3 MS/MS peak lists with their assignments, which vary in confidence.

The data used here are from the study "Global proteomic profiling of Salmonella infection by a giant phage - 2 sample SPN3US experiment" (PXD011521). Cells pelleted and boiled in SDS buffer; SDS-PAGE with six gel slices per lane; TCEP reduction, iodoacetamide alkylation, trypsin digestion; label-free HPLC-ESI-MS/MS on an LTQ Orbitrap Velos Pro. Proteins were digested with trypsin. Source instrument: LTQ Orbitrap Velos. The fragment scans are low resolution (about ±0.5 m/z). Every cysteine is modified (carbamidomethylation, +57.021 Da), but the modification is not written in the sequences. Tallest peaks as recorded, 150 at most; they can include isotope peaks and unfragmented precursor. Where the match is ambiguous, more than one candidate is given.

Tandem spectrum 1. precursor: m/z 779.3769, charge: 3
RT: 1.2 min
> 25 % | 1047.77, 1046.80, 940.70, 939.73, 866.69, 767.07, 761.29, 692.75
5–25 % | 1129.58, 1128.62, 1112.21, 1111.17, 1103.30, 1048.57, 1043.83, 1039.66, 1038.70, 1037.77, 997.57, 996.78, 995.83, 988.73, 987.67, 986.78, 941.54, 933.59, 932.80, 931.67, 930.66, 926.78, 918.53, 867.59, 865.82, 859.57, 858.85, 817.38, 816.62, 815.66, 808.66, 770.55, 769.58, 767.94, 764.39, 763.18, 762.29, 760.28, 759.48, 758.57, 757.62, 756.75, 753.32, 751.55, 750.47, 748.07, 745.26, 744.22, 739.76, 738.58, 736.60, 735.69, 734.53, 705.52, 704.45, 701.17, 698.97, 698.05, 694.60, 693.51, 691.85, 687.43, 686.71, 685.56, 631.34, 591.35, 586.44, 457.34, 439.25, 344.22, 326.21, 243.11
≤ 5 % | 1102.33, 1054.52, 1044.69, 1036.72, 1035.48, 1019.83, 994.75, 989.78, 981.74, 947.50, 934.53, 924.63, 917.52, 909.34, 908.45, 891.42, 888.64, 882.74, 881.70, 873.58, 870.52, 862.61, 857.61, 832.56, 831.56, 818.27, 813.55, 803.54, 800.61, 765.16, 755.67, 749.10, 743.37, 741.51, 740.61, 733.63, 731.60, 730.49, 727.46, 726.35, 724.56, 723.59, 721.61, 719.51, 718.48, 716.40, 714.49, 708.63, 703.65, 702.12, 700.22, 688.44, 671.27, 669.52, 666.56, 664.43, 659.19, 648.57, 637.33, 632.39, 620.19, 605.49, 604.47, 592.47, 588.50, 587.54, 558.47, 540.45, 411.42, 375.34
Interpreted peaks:
375.34: y3 +TVR
591.35: y5 +SE
704.45: y6 +I
1037.77: y9 +GP[+15.9949]Y
816.62: y14^2+
866.69: y15^2+ +T
940.70: y16^2+ +F
243.11: b2 +IE
344.22: b3 +T
457.34: b4 +L
604.47: b5 +F
735.69: b13^2+
586.44: b5-18
687.43: b6-18 or y6-17
1047.77: b9 or y18^2+
592.47: y5 13C
ID: IETLFTNDLDHGP[+15.9949]YISETVR
Estimated confidence: 50%
Alternatives: IETLFTNDLDH[+15.9949]GPYISETVR (20%)

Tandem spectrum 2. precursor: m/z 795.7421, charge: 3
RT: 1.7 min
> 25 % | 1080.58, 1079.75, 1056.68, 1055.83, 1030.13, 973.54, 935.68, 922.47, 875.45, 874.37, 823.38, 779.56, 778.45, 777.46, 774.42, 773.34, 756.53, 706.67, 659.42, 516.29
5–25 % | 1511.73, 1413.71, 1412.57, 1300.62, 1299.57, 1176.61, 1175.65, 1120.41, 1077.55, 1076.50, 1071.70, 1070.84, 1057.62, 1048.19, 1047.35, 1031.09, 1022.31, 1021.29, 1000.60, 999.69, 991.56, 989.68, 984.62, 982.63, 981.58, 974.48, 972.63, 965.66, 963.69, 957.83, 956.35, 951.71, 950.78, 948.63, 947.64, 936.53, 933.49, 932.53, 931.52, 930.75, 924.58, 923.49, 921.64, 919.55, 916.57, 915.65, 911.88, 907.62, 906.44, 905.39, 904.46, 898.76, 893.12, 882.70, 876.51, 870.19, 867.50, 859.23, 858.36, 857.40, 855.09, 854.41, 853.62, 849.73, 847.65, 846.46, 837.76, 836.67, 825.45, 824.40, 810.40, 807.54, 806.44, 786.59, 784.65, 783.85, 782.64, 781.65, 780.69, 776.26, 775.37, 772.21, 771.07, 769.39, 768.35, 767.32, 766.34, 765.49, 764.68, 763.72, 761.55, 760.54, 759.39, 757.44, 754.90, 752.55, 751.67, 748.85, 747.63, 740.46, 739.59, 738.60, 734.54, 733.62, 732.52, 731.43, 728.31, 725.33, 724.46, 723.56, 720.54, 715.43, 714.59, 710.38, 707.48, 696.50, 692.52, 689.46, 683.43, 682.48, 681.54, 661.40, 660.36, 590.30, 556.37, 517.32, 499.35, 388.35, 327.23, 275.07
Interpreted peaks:
275.07: y2 +QK
516.29: y4 +QI
659.42: y5 +E[+14.0157]
773.34: y6 +N
874.37: y7 +T
973.54: y8 +V
732.52: y12^2+
915.65: y16^2+
1030.13: y18^2+ +ND
1079.75: y19^2+ +V
823.38: b8
922.47: b9 +V
1299.57: b12 +FDD
1412.57: b13 +I
1511.73: b14 +V
756.53: b14^2+
935.68: b17^2+ +TNE[+14.0157]
999.69: b18^2+ +Q
857.40: y7-17
904.46: b9-18
905.39: b9-17
517.32: y4 13C
660.36: y5 13C
824.40: b8 13C
858.36: y7-17 13C
875.45: y7 13C
923.49: b9 13C
974.48: y8 13C
1300.62: b12 13C
1413.71: b13 13C
ID: NIVNDPAVVFDDIVTNE[+14.0157]QIQK
Estimated confidence: 90%
Molecular formula: C105H169N27O36
Error: -7.5 ppm

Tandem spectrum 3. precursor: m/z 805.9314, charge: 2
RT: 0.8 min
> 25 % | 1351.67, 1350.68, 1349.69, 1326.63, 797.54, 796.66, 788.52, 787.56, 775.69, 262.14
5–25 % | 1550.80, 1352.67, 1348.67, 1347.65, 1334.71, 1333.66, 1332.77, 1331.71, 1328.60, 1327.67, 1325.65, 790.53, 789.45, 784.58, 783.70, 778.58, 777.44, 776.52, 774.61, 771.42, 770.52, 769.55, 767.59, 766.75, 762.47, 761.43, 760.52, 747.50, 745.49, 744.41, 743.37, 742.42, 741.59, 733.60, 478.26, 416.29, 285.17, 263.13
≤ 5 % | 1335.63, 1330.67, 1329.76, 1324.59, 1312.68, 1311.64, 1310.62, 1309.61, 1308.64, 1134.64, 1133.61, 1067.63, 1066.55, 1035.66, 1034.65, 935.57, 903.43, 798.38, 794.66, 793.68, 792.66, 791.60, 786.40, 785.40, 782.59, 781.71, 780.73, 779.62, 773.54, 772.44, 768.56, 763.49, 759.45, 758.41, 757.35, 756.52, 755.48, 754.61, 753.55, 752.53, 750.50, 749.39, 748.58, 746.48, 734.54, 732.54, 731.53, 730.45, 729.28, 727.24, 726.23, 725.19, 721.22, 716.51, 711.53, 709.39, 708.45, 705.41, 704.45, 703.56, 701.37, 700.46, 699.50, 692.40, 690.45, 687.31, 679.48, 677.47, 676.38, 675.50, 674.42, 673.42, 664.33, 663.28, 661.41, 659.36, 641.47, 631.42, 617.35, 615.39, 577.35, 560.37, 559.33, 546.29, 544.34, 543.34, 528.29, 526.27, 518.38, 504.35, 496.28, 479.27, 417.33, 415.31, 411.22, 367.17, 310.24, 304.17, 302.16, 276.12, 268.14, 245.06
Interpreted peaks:
262.14: y2 +SR
478.26: y4 +TD
577.35: y5 +V
676.38: y6 +V
903.43: y8 +QV
1066.55: y9 +Y
1326.63: y11 +P[+15.9949]F
285.17: b2 +KR
708.45: b5 +P[+15.9949]FY
935.57: b7 +QV
1034.65: b8 +V
1133.61: b9 +V
1349.69: b11 +TD
659.36: y6-17
1308.64: y11-18
1309.61: y11-17
268.14: b2-17
528.29: b4-17
690.45: b5-18
1331.71: b11-18
1332.77: b11-17
796.66: p-18^2+
479.27: y4 13C
1035.66: b8 13C
1067.63: y9 13C
1134.64: b9 13C
1327.67: y11 13C
1350.68: b11 13C
ID: KRP[+15.9949]FYQVVVTDSR
Estimated confidence: 75%